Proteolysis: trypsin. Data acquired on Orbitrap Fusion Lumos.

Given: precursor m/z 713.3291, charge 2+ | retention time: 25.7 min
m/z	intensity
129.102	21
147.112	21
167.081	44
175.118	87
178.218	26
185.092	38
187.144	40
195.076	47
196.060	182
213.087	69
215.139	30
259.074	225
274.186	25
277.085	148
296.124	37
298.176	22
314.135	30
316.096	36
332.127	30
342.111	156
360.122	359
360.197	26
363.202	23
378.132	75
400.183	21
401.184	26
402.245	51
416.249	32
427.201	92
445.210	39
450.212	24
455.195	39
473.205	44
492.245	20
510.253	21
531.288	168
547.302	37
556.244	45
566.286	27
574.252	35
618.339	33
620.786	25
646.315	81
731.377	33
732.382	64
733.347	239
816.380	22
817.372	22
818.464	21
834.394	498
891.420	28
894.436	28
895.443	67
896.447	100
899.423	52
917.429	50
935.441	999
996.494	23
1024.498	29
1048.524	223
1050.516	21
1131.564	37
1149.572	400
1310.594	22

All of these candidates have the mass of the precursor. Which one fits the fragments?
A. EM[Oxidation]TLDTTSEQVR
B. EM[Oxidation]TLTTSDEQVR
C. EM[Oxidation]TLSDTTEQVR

Result: B, EM[Oxidation]TLTTSDEQVR.

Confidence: 99%
Annotation:
y8	935.44
y7	834.39
y10	1149.57
b3-H2O	360.12
y6	733.35
b2-H2O	259.07
y9	1048.52
y4	531.29
b2	277.09
y1	175.12
y5	646.32
b3	378.13
b2-CH4SO	213.09
y3	402.25
y8-H2O	917.43
b4-H2O	473.21
TL-CO internal	187.14
y10-H2O	1131.56
b5-H2O	574.25
b3-CH4SO	314.14
TL internal	215.14
y10-H2O²⁺	566.29
y2	274.19
y7-H2O	816.38
y7-NH3	817.37